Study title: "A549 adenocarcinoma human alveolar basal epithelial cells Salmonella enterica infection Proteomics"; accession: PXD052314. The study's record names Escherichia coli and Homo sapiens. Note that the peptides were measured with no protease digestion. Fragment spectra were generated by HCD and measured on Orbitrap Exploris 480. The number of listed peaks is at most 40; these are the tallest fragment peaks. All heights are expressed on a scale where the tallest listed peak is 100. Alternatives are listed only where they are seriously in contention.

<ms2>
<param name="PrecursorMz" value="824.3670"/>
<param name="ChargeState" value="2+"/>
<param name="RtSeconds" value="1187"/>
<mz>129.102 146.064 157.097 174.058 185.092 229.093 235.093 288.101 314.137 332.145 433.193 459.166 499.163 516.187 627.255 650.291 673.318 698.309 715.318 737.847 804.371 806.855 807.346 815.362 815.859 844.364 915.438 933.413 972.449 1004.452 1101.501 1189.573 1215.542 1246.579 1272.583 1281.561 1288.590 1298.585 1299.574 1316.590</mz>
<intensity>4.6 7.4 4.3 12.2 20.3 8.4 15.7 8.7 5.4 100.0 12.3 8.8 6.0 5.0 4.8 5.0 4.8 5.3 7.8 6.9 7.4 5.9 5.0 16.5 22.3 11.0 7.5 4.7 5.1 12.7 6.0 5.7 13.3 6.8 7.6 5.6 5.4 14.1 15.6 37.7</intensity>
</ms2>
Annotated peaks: 235.093 (y2), 332.145 (y3), 433.193 (y4), 804.371 (y7), 933.413 (y8), 1004.452 (y9), 1189.573 (y11), 737.847 (y14++), 174.058 (b1), 288.101 (b2), 459.166 (b4), 516.187 (b5), 715.318 (b7), 844.364 (b8), 972.449 (b9), 1101.501 (b10), 1215.542 (b11), 1316.590 (b12), 314.137 (y3-H2O), 499.163 (b5-NH3), 627.255 (b6-NH3), 1298.585 (b12-H2O), 1299.574 (b12-NH3), 650.291 (b12-NH3++), 146.064 (a1), 1288.590 (a12), 815.362 (precursor-H2O++), 815.859 (precursor-NH3++), 157.097 (int. PS-CO), 185.092 (int. PS), 229.093 (int. NN)
Ranking:
#1 [Acetyl]-MNNGGKAEKENTPSE: near certain, 99%
Monoisotopic mass: 1646.7206 Da
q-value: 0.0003
From protein: RNA-binding protein with multiple splicing (RBPMS, Q93062)
Location: 1-15
Organism: Homo sapiens